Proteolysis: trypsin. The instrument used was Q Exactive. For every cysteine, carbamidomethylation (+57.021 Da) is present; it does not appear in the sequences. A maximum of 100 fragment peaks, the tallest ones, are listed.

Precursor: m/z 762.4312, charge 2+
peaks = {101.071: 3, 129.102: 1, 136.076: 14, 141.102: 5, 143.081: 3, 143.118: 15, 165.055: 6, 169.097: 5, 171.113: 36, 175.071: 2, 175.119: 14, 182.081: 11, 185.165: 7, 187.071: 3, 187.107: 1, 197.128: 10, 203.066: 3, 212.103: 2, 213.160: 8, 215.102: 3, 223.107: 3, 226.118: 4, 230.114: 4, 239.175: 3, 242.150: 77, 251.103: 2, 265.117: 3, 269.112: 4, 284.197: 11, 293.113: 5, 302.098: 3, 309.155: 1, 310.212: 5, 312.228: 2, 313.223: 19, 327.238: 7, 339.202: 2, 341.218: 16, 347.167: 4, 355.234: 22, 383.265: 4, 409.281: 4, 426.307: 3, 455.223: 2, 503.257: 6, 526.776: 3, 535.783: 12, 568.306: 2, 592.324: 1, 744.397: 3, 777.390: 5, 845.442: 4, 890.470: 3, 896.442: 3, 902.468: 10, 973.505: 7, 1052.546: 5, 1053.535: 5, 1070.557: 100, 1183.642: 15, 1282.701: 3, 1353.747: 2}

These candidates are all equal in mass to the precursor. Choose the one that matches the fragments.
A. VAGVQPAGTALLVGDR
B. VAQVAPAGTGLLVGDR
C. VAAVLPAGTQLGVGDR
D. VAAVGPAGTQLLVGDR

Candidate C.

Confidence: 0.99
Ions assigned: 101.071 imm(Q) | 141.102 PA-CO internal | 143.081 AA internal | 143.118 a(2) | 169.097 PA internal | 171.113 b(2) | 175.119 y(1) | 185.165 VL-CO internal | 212.103 TQ-H2O internal | 213.160 VL internal | 226.118 PAG internal | 230.114 TQ internal | 242.150 b(3) | 284.197 AVL internal | 310.212 VLP internal | 313.223 a(4) | 339.202 LPAG internal | 341.218 b(4) | 347.167 y(3) | 355.234 AAVL internal | 455.223 PAGTQ internal | 503.257 y(5) | 526.776 y(11)-H2O++ | 535.783 y(11)++ | 568.306 PAGTQL internal | 592.324 y(12)++ | 744.397 y(7) | 845.442 y(8) | 902.468 y(9) | 973.505 y(10) | 1052.546 y(11)-H2O | 1053.535 y(11)-NH3 | 1070.557 y(11) | 1183.642 y(12) | 1282.701 y(13) | 1353.747 y(14)